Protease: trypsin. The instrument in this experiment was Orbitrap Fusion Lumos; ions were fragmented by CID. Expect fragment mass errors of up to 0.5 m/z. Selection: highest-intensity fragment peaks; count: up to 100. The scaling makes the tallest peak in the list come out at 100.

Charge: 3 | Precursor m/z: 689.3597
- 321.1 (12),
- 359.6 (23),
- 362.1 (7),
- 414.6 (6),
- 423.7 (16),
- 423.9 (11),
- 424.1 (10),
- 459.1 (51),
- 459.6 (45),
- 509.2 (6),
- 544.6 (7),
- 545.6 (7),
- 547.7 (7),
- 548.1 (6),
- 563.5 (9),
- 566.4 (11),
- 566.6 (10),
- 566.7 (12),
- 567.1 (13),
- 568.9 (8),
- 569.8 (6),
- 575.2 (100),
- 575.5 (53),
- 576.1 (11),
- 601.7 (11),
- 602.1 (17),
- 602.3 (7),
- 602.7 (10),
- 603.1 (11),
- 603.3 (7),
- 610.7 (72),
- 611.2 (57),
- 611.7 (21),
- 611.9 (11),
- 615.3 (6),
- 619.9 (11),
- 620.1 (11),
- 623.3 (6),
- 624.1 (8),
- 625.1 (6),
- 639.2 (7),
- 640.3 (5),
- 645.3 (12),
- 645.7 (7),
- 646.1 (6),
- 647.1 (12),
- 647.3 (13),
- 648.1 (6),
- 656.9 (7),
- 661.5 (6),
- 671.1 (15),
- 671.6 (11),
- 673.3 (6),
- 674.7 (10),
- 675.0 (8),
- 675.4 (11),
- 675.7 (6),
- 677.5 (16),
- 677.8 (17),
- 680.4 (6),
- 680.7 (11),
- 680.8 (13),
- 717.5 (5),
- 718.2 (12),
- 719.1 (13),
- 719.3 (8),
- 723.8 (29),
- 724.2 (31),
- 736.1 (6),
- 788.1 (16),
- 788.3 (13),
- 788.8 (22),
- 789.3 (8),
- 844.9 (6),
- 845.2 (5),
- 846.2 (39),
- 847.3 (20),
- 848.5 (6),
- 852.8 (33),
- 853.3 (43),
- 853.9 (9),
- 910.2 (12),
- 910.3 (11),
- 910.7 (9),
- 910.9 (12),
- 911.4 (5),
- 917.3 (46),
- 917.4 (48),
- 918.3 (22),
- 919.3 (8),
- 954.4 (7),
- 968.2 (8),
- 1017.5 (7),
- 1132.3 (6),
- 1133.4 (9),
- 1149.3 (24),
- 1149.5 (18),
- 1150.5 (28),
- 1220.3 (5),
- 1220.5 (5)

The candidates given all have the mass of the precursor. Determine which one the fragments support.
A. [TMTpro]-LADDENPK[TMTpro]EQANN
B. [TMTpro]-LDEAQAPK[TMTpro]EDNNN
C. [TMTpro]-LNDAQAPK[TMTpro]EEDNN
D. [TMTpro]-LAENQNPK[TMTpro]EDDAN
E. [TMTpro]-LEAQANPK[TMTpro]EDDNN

Option C. A count of matched b and y ions gives 6 for A, 3 for B, 15 for C, 2 for D and 5 for E.

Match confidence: 99%
Interpreted peaks: y3 +DNN 362.1, y5 +EE 620.1, y7 +PK[TMTpro] 1149.3, y7^2 575.2, y8 +A 1220.5, y8^2 610.7, y9^2 +Q 674.7, b3 +[TMTpro]-LND 647.3, b4 +A 718.2, b5 +Q 846.2, b6 +A 917.4, b6^2 459.1, b8^2 +PK[TMTpro] 724.2, b9^2 +E 788.1, b10^2 +E 853.3, b11^2 +D 910.2, b5 isotope 847.3, b6 isotope 918.3